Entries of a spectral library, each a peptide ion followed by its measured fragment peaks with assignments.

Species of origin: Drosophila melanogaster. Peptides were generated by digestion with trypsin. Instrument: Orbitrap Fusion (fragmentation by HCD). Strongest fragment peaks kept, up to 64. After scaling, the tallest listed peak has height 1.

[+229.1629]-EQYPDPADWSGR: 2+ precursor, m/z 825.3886
	136.076 (0.03) [imm. Y]
	158.092 (0.04) [y1-NH3]
	159.091 (0.06) [imm. W]
	173.149 (0.02)
	175.119 (0.11) [y1]
	176.159 (0.03)
	186.153 (0.02)
	188.159 (0.05)
	213.087 (0.02) [int PD]
	215.113 (0.02) [y2-NH3]
	230.170 (0.43) [cleaved tag]
	232.140 (0.02) [y2]
	244.092 (0.02)
	248.180 (0.19)
	273.212 (0.07)
	274.118 (0.02) [int WS]
	284.123 (0.09) [int DPA]
	295.103 (0.02)
	301.207 (0.07)
	302.145 (0.04) [y3-NH3]
	313.113 (0.03)
	319.172 (0.03) [y3]
	331.217 (0.09) [a1]
	343.253 (0.01)
	359.212 (0.20) [b1]
	376.238 (0.02)
	376.275 (0.08)
	442.207 (0.03)
	459.275 (0.07) [a2]
	463.307 (0.02)
	470.200 (0.01) [int PADW]
	471.197 (0.02)
	487.270 (0.31) [b2]
	488.224 (0.03) [y4-NH3]
	496.202 (0.02) [int PDPAD]
	505.251 (0.46) [y4]
	520.306 (0.03)
	543.314 (0.01)
	550.339 (0.03)
	557.234 (0.01) [int PADWS]
	566.796 (0.01)
	617.417 (0.02)
	620.277 (0.03) [y5]
	622.338 (0.15) [a3]
	650.333 (0.20) [b3]
	689.349 (0.02)
	715.860 (0.03)
	724.866 (0.03)
	728.335 (0.01)
	761.441 (0.10)
	770.357 (0.04) [y7-H2O]
	771.338 (0.04) [y7-NH3]
	788.367 (1.00) [y7]
	790.427 (0.03)
	806.395 (0.02)
	845.385 (0.02) [b5-NH3]
	862.413 (0.43) [b5]
	1000.446 (0.07) [y9]
	1030.500 (0.02) [b7]
	1145.528 (0.10) [b8]
	1163.509 (0.03) [y10]
	1291.569 (0.02) [y11]
	1491.643 (0.02)
	1492.644 (0.04)
Estimated confidence: high

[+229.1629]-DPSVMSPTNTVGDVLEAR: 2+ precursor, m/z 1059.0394
	158.092 (0.05) [y1-NH3]
	167.081 (0.03) [int PS-H2O]
	173.149 (0.02)
	175.119 (0.18) [y1]
	176.160 (0.04)
	185.092 (0.05) [int PS]
	186.153 (0.03)
	188.159 (0.06)
	229.129 (0.05) [y2-NH3]
	230.170 (0.36) [cleaved tag]
	246.156 (0.34) [y2]
	248.180 (0.02)
	266.149 (0.05) [int PSV-H2O]
	272.124 (0.03) [int VGD]
	273.212 (0.28)
	284.160 (0.05) [int PSV]
	313.150 (0.04) [int PTN]
	340.161 (0.03)
	345.196 (1.00) [b1]
	375.198 (0.04) [y3]
	376.275 (0.03)
	396.186 (0.03)
	414.198 (0.04) [int PTNT]
	442.249 (0.05) [b2]
	488.282 (0.05) [y4]
	501.286 (0.08) [a3]
	511.270 (0.04) [b3-H2O]
	529.281 (0.22) [b3]
	587.350 (0.55) [y5]
	600.355 (0.25) [a4]
	610.339 (0.03) [b4-H2O]
	621.305 (0.03)
	628.349 (0.27) [b4]
	630.812 (0.03)
	685.315 (0.04)
	702.376 (0.03) [y6]
	731.395 (0.05) [a5]
	759.391 (0.29) [b5]
	818.426 (0.05) [a6]
	828.412 (0.06) [b6-H2O]
	846.422 (0.20) [b6]
	858.467 (0.07) [y8]
	959.514 (0.06) [y9]
	1044.524 (0.04) [b8]
	1050.535 (0.04) [p-NH3²⁺]
	1073.554 (0.04) [y10]
	1158.566 (0.03) [b9]
	1175.606 (0.03)
	1271.657 (0.18) [y12]
	1272.660 (0.21) [y12 isotope]
	1358.687 (0.11) [b11]
	1359.690 (0.15) [b11 isotope]
	1489.729 (0.09) [y14]
	1490.731 (0.13) [y14 isotope]
	1530.725 (0.03) [b13]
	1531.731 (0.03) [b13 isotope]
	1589.799 (0.03)
	1676.831 (0.03)
	1729.864 (0.03)
	1755.870 (0.05) [y17-NH3]
	1772.881 (0.16) [y17]
	1773.884 (0.34) [y17 isotope]
	1959.947 (0.03)
	1960.944 (0.04)
Estimated confidence: high

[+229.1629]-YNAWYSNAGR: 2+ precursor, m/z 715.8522
	136.076 (0.12) [imm. Y]
	158.092 (0.12) [y1-NH3]
	159.092 (0.07) [imm. W]
	175.119 (0.34) [y1]
	230.170 (0.99) [cleaved tag]
	248.180 (0.09)
	303.177 (0.08) [y3]
	365.238 (0.21) [a1]
	376.275 (0.24)
	393.233 (0.21) [b1]
	493.302 (0.16)
	496.605 (0.08)
	504.252 (0.09) [y5]
	507.275 (0.21) [b2]
	550.318 (0.08) [a3]
	578.312 (0.27) [b3]
	613.313 (0.08)
	617.417 (0.31)
	625.837 (0.20)
	636.391 (0.07)
	641.824 (0.08)
	652.376 (0.11)
	658.817 (0.13)
	667.315 (0.11) [y6]
	683.897 (0.13)
	684.423 (0.30)
	685.114 (0.12)
	685.363 (0.09)
	685.397 (0.07)
	695.866 (0.22)
	696.115 (0.25)
	699.869 (0.08)
	700.122 (1.00)
	700.372 (0.98)
	706.848 (0.08) [p-H2O²⁺]
	707.342 (0.20) [p-NH3²⁺]
	722.015 (0.09)
	727.690 (0.20)
	728.023 (0.15)
	728.355 (0.08)
	736.396 (0.10) [a4]
	741.927 (0.07)
	744.404 (0.35)
	764.391 (0.28) [b4]
	774.406 (0.10)
	829.496 (0.12)
	853.394 (0.13) [y7]
	875.110 (0.12)
	875.444 (0.10)
	875.779 (0.14)
	880.785 (0.23)
	881.120 (0.32)
	881.453 (0.37)
	881.789 (0.27)
	906.940 (0.08)
	924.432 (0.12) [y8]
	927.455 (0.14) [b5]
	1014.487 (0.10) [b6]
	1038.473 (0.29) [y9]
	1128.528 (0.07) [b7]
	1201.534 (0.15)
	1272.573 (0.21)
	1273.573 (0.49)
	1275.580 (0.50)
Estimated confidence: high

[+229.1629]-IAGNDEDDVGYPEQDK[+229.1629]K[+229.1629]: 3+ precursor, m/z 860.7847
	136.076 (0.28) [imm. Y]
	173.149 (0.05)
	176.159 (0.05)
	186.153 (0.06)
	188.159 (0.05)
	227.102 (0.04) [int PE]
	230.170 (1.00) [cleaved tag]
	315.259 (0.25) [a1]
	343.253 (0.41) [b1]
	367.269 (0.46) [y2²⁺]
	376.275 (0.22) [y1]
	388.238 (0.18)
	414.290 (0.25) [b2]
	470.187 (0.04) [int PEQD]
	471.312 (0.10) [b3]
	488.812 (0.11) [y4²⁺]
	496.190 (0.04)
	575.406 (0.07)
	577.281 (0.09)
	578.415 (0.12)
	585.355 (0.14) [b4]
	601.860 (0.52) [y6²⁺]
	683.391 (0.08) [y7²⁺]
	683.893 (0.09) [y7²⁺ isotope]
	700.381 (0.38) [b5]
	711.902 (0.10) [y8²⁺]
	712.403 (0.12) [y8²⁺ isotope]
	733.532 (0.28) [y2]
	761.436 (0.10) [y9²⁺]
	761.937 (0.14) [y9²⁺ isotope]
	818.950 (0.05) [y10²⁺]
	819.451 (0.07) [y10²⁺ isotope]
	827.444 (0.04) [int PEQDK[+229.1629]]
	829.423 (0.11) [b6]
	848.560 (0.10) [y3]
	855.113 (0.05) [p-NH3³⁺]
	941.486 (0.04)
	944.451 (0.23) [b7]
	963.494 (0.07)
	973.550 (0.04)
	976.617 (0.09) [y4]
	1042.452 (0.04) [b8-NH3]
	1044.589 (0.06)
	1045.588 (0.12)
	1047.593 (0.18)
	1059.477 (0.70) [b8]
	1062.561 (0.07)
	1084.530 (0.04)
	1105.659 (0.05) [y5]
	1120.048 (0.06)
	1158.545 (0.12) [b9]
	1202.712 (0.50) [y6]
	1203.603 (0.04)
	1212.109 (0.12)
	1215.566 (0.31) [b10]
	1267.676 (0.05)
	1350.634 (0.08) [a11]
	1351.637 (0.09) [a11 isotope]
	1365.774 (0.04) [y7]
	1366.754 (0.05)
	1378.630 (0.11) [b11]
	1379.631 (0.13) [b11 isotope]
	1422.795 (0.09) [y8]
	1423.799 (0.10) [y8 isotope]
Estimated confidence: high

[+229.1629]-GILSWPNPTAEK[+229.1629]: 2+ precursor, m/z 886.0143
	120.081 (0.09)
	159.091 (0.05) [imm. W]
	173.149 (0.05)
	175.119 (0.09)
	176.159 (0.05)
	188.160 (0.07)
	212.103 (0.10) [int PN]
	214.118 (0.10)
	230.170 (1.00) [cleaved tag]
	239.113 (0.06)
	241.154 (0.38)
	248.180 (0.08)
	257.124 (0.04)
	273.212 (0.05)
	285.155 (0.06)
	287.191 (0.20) [b1]
	315.259 (0.04)
	331.217 (0.04)
	340.222 (0.26)
	343.253 (0.07)
	372.280 (0.26) [a2]
	376.275 (0.67) [y1]
	395.226 (0.06)
	399.186 (0.04) [int PTAE]
	400.275 (0.40) [b2]
	445.749 (0.05)
	454.265 (0.12)
	485.364 (0.07) [a3]
	505.317 (0.22) [y2]
	513.359 (0.36) [b3]
	523.343 (0.28)
	525.302 (0.20)
	570.380 (0.04)
	572.395 (0.09) [a4]
	576.355 (0.16) [y3]
	582.380 (0.24) [b4-H2O]
	600.391 (0.79) [b4]
	634.376 (0.04)
	652.386 (0.25)
	740.465 (0.08)
	758.475 (0.29) [a5]
	768.460 (0.16) [b5-H2O]
	774.455 (0.55) [y5]
	786.471 (0.27) [b5]
	789.444 (0.17)
	828.425 (0.04)
	830.430 (0.05)
	853.487 (0.07)
	888.496 (0.12) [y6]
	890.492 (0.25)
	899.467 (0.04)
	967.542 (0.06) [y7-H2O]
	985.550 (0.70) [y7]
	989.560 (0.05)
	997.566 (0.13) [b7]
	1046.581 (0.16)
	1171.630 (0.11) [y8]
	1175.623 (0.09)
	1246.660 (0.08)
	1258.662 (0.06) [y9]
	1317.694 (0.06)
	1431.739 (0.07)
	1613.885 (0.05)
	1615.884 (0.05)
Estimated confidence: high

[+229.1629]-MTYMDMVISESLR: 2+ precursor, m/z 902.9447
	120.081 (0.04)
	136.075 (0.05) [imm. Y]
	158.092 (0.07) [y1-NH3]
	173.128 (0.06) [int IS-CO]
	173.149 (0.05)
	175.119 (0.31) [y1]
	176.159 (0.06)
	188.159 (0.07)
	201.123 (0.05) [int IS]
	230.170 (1.00) [cleaved tag]
	248.180 (0.06)
	271.176 (0.06) [y2-NH3]
	288.203 (0.04) [y2]
	301.243 (0.05)
	329.238 (0.07)
	333.215 (0.20) [a1]
	343.253 (0.05)
	358.208 (0.04) [y3-NH3]
	361.210 (0.26) [b1]
	375.234 (0.21) [y3]
	376.275 (0.29)
	418.231 (0.06)
	434.262 (0.06) [a2]
	462.257 (0.18) [b2]
	489.359 (0.05)
	492.300 (0.04)
	546.380 (0.10)
	549.321 (0.08)
	591.307 (0.07) [y5]
	597.324 (0.06) [a3]
	625.320 (0.16) [b3]
	633.411 (0.07)
	662.405 (0.07)
	704.392 (0.06) [y6]
	720.444 (0.07)
	756.359 (0.06) [b4]
	776.449 (0.07)
	782.401 (0.06)
	803.460 (0.06) [y7]
	868.515 (0.06)
	871.387 (0.52) [b5]
	890.491 (0.14)
	891.495 (0.17)
	894.440 (0.08)
	934.500 (0.41) [y8]
	1002.427 (0.30) [b6]
	1003.575 (0.07)
	1004.577 (0.08)
	1049.525 (0.07) [y9]
	1101.495 (0.18) [b7]
	1180.565 (0.08) [y10]
	1181.569 (0.08) [y10 isotope]
	1214.579 (0.05) [b8]
	1343.627 (0.06) [y11]
	1344.632 (0.11)
	1444.676 (0.10) [y12]
	1445.681 (0.12) [y12 isotope]
	1575.720 (0.04)
	1576.717 (0.07)
	1631.739 (0.05)
	1646.756 (0.05)
	1647.754 (0.15)
	1648.755 (0.18)
	1649.757 (0.24)
Estimated confidence: high